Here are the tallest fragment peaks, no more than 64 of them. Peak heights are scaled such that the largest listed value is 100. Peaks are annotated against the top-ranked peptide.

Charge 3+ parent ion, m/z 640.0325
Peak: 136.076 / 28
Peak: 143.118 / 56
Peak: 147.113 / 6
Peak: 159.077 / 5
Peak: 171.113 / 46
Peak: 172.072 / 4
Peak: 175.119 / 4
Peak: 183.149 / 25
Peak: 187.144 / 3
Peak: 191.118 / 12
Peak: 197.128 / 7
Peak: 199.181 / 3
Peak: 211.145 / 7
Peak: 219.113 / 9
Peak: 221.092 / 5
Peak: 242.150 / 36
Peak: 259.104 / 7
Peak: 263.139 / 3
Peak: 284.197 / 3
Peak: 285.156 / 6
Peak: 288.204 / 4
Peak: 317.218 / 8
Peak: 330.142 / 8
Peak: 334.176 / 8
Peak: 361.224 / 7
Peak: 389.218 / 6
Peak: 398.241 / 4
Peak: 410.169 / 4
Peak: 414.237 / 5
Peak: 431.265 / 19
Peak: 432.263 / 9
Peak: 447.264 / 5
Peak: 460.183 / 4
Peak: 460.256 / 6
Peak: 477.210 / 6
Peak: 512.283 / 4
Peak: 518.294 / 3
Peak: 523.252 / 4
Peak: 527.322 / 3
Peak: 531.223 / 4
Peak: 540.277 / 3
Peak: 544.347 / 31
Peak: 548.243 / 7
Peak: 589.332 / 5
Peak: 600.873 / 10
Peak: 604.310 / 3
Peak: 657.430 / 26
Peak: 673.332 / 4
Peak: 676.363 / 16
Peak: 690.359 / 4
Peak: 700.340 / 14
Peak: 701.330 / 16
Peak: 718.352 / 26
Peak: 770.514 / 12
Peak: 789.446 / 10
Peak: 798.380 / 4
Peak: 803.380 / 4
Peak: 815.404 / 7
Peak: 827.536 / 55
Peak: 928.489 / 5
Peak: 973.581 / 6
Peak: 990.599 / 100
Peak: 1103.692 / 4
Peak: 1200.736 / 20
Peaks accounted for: [(147.113, "y1"), (317.218, "y3"), (431.265, "y4"), (544.347, "y5"), (657.430, "y6"), (770.514, "y7"), (827.536, "y8"), (990.599, "y9"), (1103.692, "y10"), (1200.736, "y11"), (600.873, "y11^2"), (171.113, "b2"), (242.150, "b3"), (389.218, "b4"), (460.256, "b5"), (604.310, "b7"), (718.352, "b8"), (815.404, "b9"), (928.489, "b10"), (414.237, "y4-NH3"), (527.322, "y5-NH3"), (973.581, "y9-NH3"), (700.340, "b8-H2O"), (701.330, "b8-NH3"), (798.380, "b9-NH3"), (143.118, "a2"), (361.224, "a4"), (432.263, "a5"), (690.359, "a8"), (159.077, "AS internal"), (172.072, "GN internal"), (183.149, "PI-CO internal"), (191.118, "AF-CO internal"), (211.145, "PI internal"), (219.113, "AF internal"), (221.092, "YG internal"), (259.104, "SGN internal"), (284.197, "GLI internal"), (285.156, "ING internal"), (330.142, "ASGN internal"), (334.176, "IYG internal"), (398.241, "IING internal"), (447.264, "IYGL internal"), (136.076, "immonium Y")]
Top candidate: GLAFASGNPIYGLIINGLK (prob. 99%)
Formula: C90H144N22O24
Matched intensity: 87%
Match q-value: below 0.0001
Protein match: Fatty acid metabolism regulator protein (fadR, Q7N3Z5)
Location: 151-169
Species: Photorhabdus laumondii
Order not shown by the fragments: G1-L2, S6-G7, G17-L18

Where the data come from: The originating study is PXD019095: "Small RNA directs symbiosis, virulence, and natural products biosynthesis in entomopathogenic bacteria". Source species: Photorhabdus laumondii. The proteins were cleaved with trypsin. MS/MS acquired on Q Exactive.